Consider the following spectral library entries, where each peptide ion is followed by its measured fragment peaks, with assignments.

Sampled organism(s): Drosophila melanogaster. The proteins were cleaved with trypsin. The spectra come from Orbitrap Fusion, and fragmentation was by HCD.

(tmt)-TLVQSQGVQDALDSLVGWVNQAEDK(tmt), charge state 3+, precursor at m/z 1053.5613
(159.0915 196) "imm W"
(230.1698 527) "whole tag"
(244.0924 359) "QD internal"
(244.1074 187) "GW internal"
(298.1391 143) "LDS-H2O internal"
(315.1293 235) "QDA internal"
(316.1495 103) "LDS internal"
(331.2172 143) "b1"
(343.1759 102) "VGW internal"
(376.2749 974) "y1"
(400.1820 156) "GVQD internal"
(444.3011 395) "b2"
(472.2732 634)
(491.3018 449) "y2"
(521.8073 223)
(543.3695 838) "b3"
(620.3444 506) "y3"
(634.3448 159)
(643.3499 213)
(671.4281 999) "b4"
(678.8687 217)
(691.3814 647) "y4"
(758.4597 385) "b5"
(802.4120 116) "y5-NH3"
(819.4401 230) "y5"
(858.5237 98) "a6"
(868.5080 155) "b6-H2O"
(886.5185 719) "b6"
(916.4567 143) "y6-NH3"
(933.4828 932) "y6"
(943.5397 845) "b7"
(1014.6132 155) "a8"
(1032.5509 489) "y7"
(1042.6079 977) "b8"
(1170.6661 273) "b9"
(1218.6300 202) "y8"
(1275.6511 647) "y9"
(1285.6930 292) "b10"
(1356.7296 233) "b11"
(1374.7191 213) "y10"
Probability: 99%